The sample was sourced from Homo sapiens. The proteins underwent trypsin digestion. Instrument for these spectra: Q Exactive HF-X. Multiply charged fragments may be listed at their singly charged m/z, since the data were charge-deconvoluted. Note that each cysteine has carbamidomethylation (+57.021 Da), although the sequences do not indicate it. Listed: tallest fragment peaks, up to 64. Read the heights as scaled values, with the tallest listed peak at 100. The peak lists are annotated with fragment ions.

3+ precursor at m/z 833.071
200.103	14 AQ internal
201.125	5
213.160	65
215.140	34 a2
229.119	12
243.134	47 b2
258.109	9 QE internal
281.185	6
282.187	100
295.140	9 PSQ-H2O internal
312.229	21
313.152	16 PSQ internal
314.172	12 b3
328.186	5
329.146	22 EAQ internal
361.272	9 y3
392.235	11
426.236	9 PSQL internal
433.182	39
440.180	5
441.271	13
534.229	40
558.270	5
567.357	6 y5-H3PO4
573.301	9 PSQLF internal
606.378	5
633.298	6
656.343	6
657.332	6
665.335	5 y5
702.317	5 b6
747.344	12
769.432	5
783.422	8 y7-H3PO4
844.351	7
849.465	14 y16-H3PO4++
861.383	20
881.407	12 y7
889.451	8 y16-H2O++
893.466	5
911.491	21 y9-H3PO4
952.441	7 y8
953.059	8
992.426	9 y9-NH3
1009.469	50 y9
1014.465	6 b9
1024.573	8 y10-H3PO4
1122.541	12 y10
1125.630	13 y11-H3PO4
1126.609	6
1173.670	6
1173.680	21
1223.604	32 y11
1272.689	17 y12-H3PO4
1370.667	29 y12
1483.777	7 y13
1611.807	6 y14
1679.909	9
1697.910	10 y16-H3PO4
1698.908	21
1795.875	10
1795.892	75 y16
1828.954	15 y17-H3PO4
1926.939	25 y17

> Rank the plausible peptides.
LEAQEMPSQLFTLGASEHS(+79.97)PLK(+4.03) [very strong]

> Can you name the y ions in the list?
y3, y5, y7, y8, y9, y10, y11, y12, y13, y14, y16 and y17.